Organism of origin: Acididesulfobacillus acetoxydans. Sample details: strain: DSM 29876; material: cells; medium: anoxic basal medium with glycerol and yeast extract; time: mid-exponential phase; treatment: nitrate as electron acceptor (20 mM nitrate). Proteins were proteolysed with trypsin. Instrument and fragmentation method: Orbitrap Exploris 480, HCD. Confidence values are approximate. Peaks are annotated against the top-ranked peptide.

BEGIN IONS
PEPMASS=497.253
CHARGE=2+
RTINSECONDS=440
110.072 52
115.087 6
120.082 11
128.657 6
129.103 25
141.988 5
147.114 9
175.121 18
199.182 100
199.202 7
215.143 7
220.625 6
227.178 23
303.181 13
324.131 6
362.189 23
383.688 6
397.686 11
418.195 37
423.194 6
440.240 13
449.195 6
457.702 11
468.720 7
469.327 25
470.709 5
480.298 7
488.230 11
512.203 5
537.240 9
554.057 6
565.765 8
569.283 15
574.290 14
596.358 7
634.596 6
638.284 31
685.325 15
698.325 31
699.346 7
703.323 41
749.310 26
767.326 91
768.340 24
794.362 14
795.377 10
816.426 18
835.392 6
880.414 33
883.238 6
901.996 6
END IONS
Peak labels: 147.114 is y1 | 423.194 is y3 | 537.240 is y4 | 638.284 is y5 | 767.326 is y6 | 880.414 is y7 | 227.178 is b2 | 129.103 is y1-18 | 574.290 is y5-64 | 749.310 is y6-18 | 199.182 is a2
Potential peptides:
  LLETNM(ox)EK	firm
PTMs: oxidation on M6 | Formula: C41H72N10O16S | Intensity explained: 41% | Bonds covered: 6 of 7 | Source protein: Threonine aldolase (DEACI_2812, A0A8S0W994) | Location: 20-27 | Species: Acididesulfobacillus acetoxydans | Observed mass: 992.491 Da